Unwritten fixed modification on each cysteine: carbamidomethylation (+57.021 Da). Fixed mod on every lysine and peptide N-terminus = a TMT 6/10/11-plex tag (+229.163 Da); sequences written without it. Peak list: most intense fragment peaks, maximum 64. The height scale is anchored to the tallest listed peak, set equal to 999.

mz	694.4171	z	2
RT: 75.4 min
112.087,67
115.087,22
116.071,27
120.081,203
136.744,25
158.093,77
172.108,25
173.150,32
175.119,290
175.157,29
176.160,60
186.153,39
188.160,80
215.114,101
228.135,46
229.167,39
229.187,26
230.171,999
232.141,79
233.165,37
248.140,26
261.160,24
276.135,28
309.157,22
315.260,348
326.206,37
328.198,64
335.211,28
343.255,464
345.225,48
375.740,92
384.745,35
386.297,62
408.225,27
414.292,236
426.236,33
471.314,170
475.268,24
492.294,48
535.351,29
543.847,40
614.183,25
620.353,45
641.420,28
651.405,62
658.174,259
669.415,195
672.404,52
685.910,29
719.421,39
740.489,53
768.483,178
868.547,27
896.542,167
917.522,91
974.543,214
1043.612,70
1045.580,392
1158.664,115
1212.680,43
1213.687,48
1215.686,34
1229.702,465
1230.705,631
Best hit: LAGPTVQFLGR, very strong
Formula: C61[13C]4H107N16[15N]O16; Theoretical neutral mass: 1386.8186 Da; Species: Synechococcus elongatus; Residues the ladder does not order: P4-T5
Identified fragments: 230.17 cleaved tag; 343.26 b_1; 1045.58 y_10; 315.26 a_1; 175.12 y_1; 414.29 b_2; 974.54 y_9; 120.08 imm(F); 669.42 b_5; 768.48 b_6; 471.31 b_3; 896.54 b_7; 215.11 y_2-NH3; 917.52 y_8; 232.14 y_2; 158.09 y_1-NH3; 1043.61 b_8; 112.09 imm(R-NH3); 328.20 y_3-NH3; 386.30 a_2; 651.41 b_5-H2O; 740.49 a_6; 492.29 y_4; 345.23 y_3; 228.14 int VQ; 620.35 y_5; 719.42 y_6; 233.17 int FL-CO; 426.24 int PTVQ; 685.91 parent-NH3++; 641.42 a_5; 276.14 int QF; 868.55 a_7; 248.14 int QF-CO; 475.27 y_4-NH3; 261.16 int FL

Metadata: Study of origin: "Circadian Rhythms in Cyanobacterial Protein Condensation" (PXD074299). The sample is from Synechococcus elongatus PCC 7942 = FACHB-805. The sample: strain: PCC 7942; time: dusk; extract: soluble supernatant fraction. Cleavage enzyme: trypsin. Instrument: Orbitrap Fusion Lumos (fragmentation by HCD).